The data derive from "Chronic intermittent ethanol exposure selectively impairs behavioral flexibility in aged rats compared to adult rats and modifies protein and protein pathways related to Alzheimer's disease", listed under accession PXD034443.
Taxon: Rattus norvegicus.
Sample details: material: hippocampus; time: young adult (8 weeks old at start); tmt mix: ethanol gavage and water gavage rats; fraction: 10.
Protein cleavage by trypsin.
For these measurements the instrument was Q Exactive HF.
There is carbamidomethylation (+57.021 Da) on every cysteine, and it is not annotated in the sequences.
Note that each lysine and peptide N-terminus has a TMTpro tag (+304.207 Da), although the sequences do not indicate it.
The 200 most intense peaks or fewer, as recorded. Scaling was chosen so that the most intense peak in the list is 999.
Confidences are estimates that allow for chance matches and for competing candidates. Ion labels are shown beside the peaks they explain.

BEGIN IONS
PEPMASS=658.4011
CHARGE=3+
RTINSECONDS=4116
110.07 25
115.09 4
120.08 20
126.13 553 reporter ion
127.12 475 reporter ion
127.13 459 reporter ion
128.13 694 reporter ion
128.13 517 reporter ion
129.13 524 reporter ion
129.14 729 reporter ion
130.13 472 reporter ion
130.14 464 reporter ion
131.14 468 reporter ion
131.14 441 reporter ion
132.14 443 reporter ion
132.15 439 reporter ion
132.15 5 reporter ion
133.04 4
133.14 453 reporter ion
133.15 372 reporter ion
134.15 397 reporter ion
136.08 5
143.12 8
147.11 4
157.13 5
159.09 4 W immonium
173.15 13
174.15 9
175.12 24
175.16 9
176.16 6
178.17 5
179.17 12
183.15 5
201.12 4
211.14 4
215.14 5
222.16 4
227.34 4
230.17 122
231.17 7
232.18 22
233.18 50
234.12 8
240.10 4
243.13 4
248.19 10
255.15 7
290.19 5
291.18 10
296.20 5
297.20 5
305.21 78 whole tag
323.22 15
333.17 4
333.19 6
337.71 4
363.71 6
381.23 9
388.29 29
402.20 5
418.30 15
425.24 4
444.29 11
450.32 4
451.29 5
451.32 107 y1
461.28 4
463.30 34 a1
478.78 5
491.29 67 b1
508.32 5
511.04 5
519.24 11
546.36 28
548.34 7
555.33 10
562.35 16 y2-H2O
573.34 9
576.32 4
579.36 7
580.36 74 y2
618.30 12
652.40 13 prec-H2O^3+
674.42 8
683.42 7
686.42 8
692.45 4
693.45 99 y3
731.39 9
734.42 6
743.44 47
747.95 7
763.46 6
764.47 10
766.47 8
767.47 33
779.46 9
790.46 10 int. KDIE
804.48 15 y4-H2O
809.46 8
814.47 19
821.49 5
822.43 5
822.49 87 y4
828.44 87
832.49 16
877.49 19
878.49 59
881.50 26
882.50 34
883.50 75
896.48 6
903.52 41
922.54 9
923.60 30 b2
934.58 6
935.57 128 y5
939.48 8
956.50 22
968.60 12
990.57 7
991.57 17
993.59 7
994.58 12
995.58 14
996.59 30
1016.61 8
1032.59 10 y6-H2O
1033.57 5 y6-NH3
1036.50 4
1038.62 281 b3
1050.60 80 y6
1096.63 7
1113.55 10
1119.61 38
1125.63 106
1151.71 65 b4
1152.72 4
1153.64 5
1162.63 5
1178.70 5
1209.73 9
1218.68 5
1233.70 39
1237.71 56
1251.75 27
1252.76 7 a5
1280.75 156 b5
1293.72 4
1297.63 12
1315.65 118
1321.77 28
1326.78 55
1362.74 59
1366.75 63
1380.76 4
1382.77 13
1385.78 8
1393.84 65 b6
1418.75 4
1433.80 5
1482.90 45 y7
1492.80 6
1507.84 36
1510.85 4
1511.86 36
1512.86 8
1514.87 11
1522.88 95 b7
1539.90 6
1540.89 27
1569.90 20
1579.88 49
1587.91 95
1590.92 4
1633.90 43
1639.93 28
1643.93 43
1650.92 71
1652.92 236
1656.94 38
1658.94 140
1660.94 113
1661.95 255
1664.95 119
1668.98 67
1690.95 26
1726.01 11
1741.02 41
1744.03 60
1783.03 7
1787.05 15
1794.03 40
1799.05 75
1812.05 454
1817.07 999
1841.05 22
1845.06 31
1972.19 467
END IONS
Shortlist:
- WKDIELEK 99%
Modifications: only the fixed ones
Chemical formula: C73[13C]21H152N14[15N]6O24
Precursor error: -0.0 ppm
Intensity explained: 62%
Bonds covered: 7 of 7
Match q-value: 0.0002
Source protein: ADP-ribosylation factor GTPase-activating protein 1 (Arfgap1, Q62848)
Location: 67-74
Species: Rattus norvegicus